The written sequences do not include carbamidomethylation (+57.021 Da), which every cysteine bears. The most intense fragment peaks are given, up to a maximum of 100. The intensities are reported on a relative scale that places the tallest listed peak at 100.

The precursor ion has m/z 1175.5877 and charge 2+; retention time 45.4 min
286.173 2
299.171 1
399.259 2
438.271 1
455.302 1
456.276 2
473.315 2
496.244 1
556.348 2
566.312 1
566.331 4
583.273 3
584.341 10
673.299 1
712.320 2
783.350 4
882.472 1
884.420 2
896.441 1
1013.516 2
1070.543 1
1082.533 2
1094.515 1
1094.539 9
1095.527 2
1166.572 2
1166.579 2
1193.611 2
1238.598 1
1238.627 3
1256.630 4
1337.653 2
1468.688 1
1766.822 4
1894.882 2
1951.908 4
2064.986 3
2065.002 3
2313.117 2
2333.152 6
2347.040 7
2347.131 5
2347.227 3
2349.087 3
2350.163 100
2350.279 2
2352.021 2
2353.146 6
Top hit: SVVLGQPNSMGSVPTLAESYDAK
Certainty: very strong
Calculated monoisotopic mass: 2349.1522 Da
Error: +3.7 ppm
Intensity explained: 77%
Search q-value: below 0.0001
Residues whose order the peaks leave open: S1-V2, P7-S9, P14-T15, Y20-K23
Fragment matches:
precursor 2350.163
b6 584.341
y10 1094.539
b6-H2O 566.331
y19 1951.908
y7 783.350
y17 1766.822
b13 1256.630
y20 2064.986
y5 583.273
b13-H2O 1238.627
b4 399.259
y13 1337.653
y6 712.320
b10 1013.516
precursor-H2O(2+) 1166.579
y21(2+) 1082.533
y11 1193.611
b3 286.173
y18 1894.882
b5 456.276
a6 556.348
y14 1468.688
b11 1070.543
b5-H2O 438.271
y8 896.441
y4 496.244
internal LGQ 299.171
b9 882.472

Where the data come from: The biological material was derived from Chryseobacterium nematophagum. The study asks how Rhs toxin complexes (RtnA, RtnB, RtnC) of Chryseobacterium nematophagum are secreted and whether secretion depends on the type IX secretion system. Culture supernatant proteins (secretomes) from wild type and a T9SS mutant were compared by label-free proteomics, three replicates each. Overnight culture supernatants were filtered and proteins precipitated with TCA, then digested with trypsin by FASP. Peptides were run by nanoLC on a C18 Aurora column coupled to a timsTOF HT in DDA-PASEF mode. Proteolytic enzyme: trypsin. Acquisition instrument: timsTOF HT.